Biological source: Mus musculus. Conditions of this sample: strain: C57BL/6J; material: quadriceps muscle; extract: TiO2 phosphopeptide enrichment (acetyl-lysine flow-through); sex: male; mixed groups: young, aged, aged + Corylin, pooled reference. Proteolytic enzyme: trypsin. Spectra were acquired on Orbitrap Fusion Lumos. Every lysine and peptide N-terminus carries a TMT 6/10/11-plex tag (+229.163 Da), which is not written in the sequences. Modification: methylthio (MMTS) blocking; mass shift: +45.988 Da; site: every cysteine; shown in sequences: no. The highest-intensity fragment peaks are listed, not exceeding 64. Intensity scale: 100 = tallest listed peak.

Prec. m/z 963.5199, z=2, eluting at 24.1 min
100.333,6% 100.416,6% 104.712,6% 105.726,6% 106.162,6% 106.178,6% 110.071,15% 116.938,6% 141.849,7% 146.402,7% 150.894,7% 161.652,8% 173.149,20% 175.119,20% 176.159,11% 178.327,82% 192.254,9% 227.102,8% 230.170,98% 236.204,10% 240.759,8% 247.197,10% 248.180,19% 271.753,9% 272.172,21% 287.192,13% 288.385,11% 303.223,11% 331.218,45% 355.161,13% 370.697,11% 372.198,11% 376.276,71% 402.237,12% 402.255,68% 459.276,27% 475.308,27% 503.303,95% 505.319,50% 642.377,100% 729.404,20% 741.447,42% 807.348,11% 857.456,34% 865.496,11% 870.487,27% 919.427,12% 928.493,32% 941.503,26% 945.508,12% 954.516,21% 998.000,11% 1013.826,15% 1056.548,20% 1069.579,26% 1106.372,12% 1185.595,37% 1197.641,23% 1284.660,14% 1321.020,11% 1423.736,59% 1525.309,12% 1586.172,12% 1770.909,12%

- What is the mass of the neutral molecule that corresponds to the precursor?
  1925.025 Da, the result of (m/z minus 1.00728) times 2.

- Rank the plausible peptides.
  TATPQ[+0.9840]QAQEVHEK
Conf.: almost certain, 98%
Alternative assignments: none

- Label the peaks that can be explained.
  m/z 642.377: y3
m/z 230.170: cleaved tag
m/z 503.303: b3
m/z 376.276: y1
m/z 402.255: b2
m/z 1423.736: y10
m/z 505.319: y2
m/z 331.218: b1
m/z 741.447: y4
m/z 1185.595: b9
m/z 857.456: b6
m/z 928.493: b7
m/z 475.308: a3
m/z 870.487: y5
m/z 1069.579: y7
m/z 1197.641: y8
m/z 954.516: precursor-H2O²⁺
m/z 729.404: b5
m/z 1056.548: b8
m/z 110.071: imm H
m/z 1284.660: b10
m/z 355.161: internal PQ[+0.9840]Q
m/z 303.223: a1
m/z 227.102: internal PQ[+0.9840]

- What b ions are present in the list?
  b1, b2, b3, b5, b6, b7, b8, b9 and b10.

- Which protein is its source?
  Triosephosphate isomerase (Tpi1, P17751), residues 176 to 188.

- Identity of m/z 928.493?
  The m/z 928.493 peak is b7, meaning the first 7 residues (TATPQQA), charge 1+.